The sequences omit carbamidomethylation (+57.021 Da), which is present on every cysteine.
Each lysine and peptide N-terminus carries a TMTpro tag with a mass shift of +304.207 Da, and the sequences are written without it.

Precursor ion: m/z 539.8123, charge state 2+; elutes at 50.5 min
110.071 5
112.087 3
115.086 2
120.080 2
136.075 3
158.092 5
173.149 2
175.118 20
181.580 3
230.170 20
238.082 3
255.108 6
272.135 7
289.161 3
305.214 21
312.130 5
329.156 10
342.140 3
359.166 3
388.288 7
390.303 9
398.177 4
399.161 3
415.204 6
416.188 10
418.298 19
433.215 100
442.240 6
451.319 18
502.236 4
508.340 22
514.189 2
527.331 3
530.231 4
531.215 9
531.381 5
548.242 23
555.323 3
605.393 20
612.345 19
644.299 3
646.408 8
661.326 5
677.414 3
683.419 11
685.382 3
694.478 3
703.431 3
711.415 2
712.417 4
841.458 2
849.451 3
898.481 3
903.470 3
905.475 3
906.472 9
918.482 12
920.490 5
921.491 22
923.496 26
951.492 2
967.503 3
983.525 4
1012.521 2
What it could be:
1. LLDGSGGR - 75%
Precursor neutral mass: 1077.610 Da
Marked peaks: y5 = 433.215, y6 = 548.242, cleaved tag = 305.214, y1 = 175.118, b1 = 418.298, y5-NH3 = 416.188, a1 = 390.303, y6-NH3 = 531.215, b3 = 646.408, y3-NH3 = 272.135, y5-H2O = 415.204, y7 = 661.326, b2 = 531.381, y1-NH3 = 158.092, y6-H2O = 530.231, immonium R-NH3 = 112.087, y3 = 289.161, y7-NH3 = 644.299, b4 = 703.431, y4-NH3 = 359.166

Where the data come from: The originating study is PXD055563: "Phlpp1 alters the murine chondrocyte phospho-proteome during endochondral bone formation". Origin (species): Mus musculus. Sample details: material: chondrocytes; extract: total protein (unenriched); fraction: 04. The protease used was trypsin. Analysis was carried out on Orbitrap Fusion Lumos.